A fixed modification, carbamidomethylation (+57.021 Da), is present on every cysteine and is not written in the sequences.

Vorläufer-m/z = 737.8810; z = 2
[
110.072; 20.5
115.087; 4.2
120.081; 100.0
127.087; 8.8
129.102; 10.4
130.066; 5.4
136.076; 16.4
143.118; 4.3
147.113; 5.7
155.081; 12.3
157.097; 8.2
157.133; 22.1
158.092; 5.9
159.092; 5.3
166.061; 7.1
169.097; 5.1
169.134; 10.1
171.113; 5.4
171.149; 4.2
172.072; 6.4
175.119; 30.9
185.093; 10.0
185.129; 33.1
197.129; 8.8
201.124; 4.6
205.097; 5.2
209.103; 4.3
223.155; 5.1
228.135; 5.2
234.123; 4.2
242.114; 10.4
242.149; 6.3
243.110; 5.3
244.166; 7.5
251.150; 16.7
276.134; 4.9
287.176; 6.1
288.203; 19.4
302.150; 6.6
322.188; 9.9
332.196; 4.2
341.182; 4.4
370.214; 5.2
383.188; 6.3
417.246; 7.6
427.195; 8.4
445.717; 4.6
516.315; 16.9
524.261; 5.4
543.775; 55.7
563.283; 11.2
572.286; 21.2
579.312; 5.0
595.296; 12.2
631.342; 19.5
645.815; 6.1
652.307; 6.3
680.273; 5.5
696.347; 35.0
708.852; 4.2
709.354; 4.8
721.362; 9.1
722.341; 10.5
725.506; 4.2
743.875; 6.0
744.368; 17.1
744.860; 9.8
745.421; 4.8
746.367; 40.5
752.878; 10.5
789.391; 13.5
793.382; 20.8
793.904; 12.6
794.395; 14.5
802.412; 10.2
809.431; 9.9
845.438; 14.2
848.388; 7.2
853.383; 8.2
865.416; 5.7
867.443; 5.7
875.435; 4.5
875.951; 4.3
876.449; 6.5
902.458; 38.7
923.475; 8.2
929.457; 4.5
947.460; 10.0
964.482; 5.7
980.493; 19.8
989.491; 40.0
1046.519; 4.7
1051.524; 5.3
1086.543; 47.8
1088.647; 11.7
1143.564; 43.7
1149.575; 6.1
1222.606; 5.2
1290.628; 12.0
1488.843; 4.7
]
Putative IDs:
* LAFGPSGVDDVELR - 0.99
Modifications: none
Molecular formula: C65H103N17O22
Precursor error: +0.7 ppm
Intensity explained: 54%
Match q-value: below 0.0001
Protein match: DNA repair protein RecN (recN, Q0RFC5)
Protein's organism: Frankia alni
Neutral mass: 1473.747 Da
Interpreted peaks: 120.081: immonium F; 127.087: int GP-CO; 129.102: int GV-CO; 155.081: int GP; 157.097: int GV; 157.133: a2; 158.092: y1-NH3; 175.119: y1; 185.093: int PS; 185.129: b2; 205.097: int FG; 242.114: int GPS; 276.134: int AFG; 288.203: y2; 302.150: int FGP; 332.196: b3; 341.182: int PSGV; 417.246: y3; 516.315: y4; 543.775: y10^2; 563.283: y11-H2O^2; 572.286: y11^2; 631.342: y5; 645.815: y12^2; 746.367: y6; 845.438: y7; 902.458: y8; 989.491: y9; 1086.543: y10; 1143.564: y11; 1290.628: y12
Probable co-eluting peptide: LHAVDGQPGFVSFELLRPVK (3+), giving 147.113: y1; 251.150: b2; 322.188: b3; 721.362: b7; 725.506: y6; 875.435: b9; 1088.647: y9

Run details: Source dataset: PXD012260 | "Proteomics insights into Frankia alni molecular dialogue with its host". Sample species: Frankia alni ACN14a. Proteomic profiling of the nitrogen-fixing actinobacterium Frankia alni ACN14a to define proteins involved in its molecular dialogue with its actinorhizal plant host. Conditions of this sample: strain: ACN14a. The peptides come from proteins digested with trypsin. Instrument | Q Exactive.